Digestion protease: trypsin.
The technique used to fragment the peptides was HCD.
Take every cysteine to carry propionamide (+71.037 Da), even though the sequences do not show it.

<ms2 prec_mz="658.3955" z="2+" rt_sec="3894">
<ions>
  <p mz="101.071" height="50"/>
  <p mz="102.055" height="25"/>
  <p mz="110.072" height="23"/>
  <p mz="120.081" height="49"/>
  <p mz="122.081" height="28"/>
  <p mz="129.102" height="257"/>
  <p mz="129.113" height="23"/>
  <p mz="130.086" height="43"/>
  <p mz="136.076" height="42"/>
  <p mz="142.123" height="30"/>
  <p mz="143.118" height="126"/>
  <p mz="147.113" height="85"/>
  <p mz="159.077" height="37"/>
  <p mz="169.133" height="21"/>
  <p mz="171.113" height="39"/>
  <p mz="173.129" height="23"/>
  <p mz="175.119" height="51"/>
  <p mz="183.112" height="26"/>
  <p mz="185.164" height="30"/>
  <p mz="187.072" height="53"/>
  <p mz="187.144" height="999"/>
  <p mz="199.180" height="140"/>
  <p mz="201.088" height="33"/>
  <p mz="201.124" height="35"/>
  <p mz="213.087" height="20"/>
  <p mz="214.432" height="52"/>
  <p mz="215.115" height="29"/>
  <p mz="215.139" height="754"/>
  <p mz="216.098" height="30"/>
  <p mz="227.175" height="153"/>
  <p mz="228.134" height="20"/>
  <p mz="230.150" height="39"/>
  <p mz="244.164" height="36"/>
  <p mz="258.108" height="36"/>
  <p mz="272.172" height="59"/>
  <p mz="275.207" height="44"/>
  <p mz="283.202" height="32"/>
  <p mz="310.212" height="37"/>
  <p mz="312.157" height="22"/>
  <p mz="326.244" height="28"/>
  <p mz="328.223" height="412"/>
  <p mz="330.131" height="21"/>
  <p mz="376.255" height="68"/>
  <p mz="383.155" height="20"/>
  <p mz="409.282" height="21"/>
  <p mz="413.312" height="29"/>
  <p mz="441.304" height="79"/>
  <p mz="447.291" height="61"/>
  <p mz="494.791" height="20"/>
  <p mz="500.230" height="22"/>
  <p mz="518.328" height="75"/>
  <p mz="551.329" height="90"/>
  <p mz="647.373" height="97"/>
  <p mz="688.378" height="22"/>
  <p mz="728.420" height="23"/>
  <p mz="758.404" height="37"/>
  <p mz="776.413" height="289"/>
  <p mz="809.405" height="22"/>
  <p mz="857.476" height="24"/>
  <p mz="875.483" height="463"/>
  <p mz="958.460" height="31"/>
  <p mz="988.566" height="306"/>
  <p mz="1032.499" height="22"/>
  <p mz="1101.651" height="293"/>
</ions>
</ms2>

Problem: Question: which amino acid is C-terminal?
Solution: K, that is, lysine.

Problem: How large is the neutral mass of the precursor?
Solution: Result 1314.776 Da; calc: (m/z − 1.00728) × 2.

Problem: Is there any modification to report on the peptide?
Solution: Nope.

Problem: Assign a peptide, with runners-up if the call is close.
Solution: TILLVEEAATKK
Estimated confidence: secure, 99%

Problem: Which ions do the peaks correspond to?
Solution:
102.055: imm E
129.102: y1-H2O
130.086: y1-NH3
147.113: y1
187.144: a2
199.180: internal IL-CO
201.088: internal EA
215.139: b2
227.175: internal IL
230.150: internal TK
275.207: y2
310.212: b3-H2O
326.244: internal LLV
328.223: b3
330.131: internal EEA
376.255: y3
413.312: a4
441.304: b4
447.291: y4
494.791: y9^2
518.328: y5
551.329: y10^2
647.373: y6
758.404: y7-H2O
776.413: y7
857.476: y8-H2O
875.483: y8
988.566: y9
1101.651: y10

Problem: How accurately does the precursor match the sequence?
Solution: Computed m/z 658.3952, giving +0.4 ppm error.

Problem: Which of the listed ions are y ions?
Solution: y1, y2, y3, y4, y5, y6, y7, y8, y9 and y10.

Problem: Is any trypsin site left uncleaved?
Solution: Cleavage did not occur after K11; the total is 1.